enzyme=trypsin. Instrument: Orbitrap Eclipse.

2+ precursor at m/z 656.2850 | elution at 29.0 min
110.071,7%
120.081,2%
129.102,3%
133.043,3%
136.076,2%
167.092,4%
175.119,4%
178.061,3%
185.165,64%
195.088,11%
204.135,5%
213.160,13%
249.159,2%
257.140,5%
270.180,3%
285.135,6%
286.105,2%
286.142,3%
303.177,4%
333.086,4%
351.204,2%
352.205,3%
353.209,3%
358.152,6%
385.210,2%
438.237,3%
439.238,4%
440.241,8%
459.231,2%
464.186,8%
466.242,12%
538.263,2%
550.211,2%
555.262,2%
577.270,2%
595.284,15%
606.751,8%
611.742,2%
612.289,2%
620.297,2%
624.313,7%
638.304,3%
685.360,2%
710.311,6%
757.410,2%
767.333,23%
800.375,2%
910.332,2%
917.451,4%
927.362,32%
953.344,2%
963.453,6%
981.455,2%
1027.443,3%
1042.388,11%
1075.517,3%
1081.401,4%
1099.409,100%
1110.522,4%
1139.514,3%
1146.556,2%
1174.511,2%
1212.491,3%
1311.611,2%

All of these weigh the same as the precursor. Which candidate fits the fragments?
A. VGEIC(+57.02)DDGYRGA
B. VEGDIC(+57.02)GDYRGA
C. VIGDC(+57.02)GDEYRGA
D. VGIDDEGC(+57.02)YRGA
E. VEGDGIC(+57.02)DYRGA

C

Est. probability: 99%
Annotation:
1099.41	y10
185.17	a2
927.36	y8
767.33	y7
595.28	y5
213.16	b2
466.24	y4
1042.39	y9
606.75	y11^2
464.19	y8^2
710.31	y6
333.09	GDC(+57.02) internal
303.18	y3
1081.40	y10-H2O
286.14	IGD internal
133.04	immonium C(cam)
1212.49	y11
270.18	b3
910.33	y8-NH3
385.21	b4
577.27	y5-H2O
550.21	y10^2
136.08	immonium Y
Looks chimeric with: GHYLNATAGTC(+57.02)EEM(+15.99)LKR (3+), giving y1 175.12, b2 195.09, b3 358.15, y7 981.46, y9 1139.51, y11 1311.61